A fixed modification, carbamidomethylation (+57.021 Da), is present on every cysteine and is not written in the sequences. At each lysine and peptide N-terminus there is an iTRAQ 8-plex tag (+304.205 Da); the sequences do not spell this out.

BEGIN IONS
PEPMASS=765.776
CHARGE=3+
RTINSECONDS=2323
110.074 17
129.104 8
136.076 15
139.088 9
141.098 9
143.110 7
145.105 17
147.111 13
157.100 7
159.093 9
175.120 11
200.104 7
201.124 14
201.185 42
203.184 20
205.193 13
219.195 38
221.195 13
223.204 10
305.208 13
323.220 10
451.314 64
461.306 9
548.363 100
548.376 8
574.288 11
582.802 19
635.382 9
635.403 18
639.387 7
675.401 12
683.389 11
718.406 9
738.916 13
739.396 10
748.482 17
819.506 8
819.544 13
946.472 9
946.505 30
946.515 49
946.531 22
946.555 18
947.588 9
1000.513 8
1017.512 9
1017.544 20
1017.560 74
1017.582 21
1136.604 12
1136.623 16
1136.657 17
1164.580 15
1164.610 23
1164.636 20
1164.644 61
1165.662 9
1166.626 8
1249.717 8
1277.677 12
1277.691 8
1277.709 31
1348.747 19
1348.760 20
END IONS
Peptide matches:
1) RQELDAFLAQALSPK: 99%
Elemental formula: C89[13C]14H171N27[15N]2O29
Intensity explained: 28%
Bonds covered: 12 of 14
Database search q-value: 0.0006
Protein: Family with sequence similarity 120A (FAM120A, A0ABI7WZ86)
Residues: 730-744
Neutral mass: 2294.306 Da
Fragment ions: [(451.31, "y1"), (461.31, "b1"), (548.38, "y2"), (635.40, "y3"), (675.40, "y10++"), (718.41, "b3"), (738.92, "b10++"), (748.48, "y4"), (946.53, "b5"), (947.59, "y6"), (1017.56, "b6"), (1164.64, "b7"), (1249.72, "a8"), (1277.71, "b8"), (1348.75, "b9")]

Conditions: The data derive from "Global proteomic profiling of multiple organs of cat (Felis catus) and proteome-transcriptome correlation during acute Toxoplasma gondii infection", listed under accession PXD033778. The sample comes from Felis catus. Sample details: time: 7 days post-infection. Enzyme: trypsin. Run on TripleTOF 5600.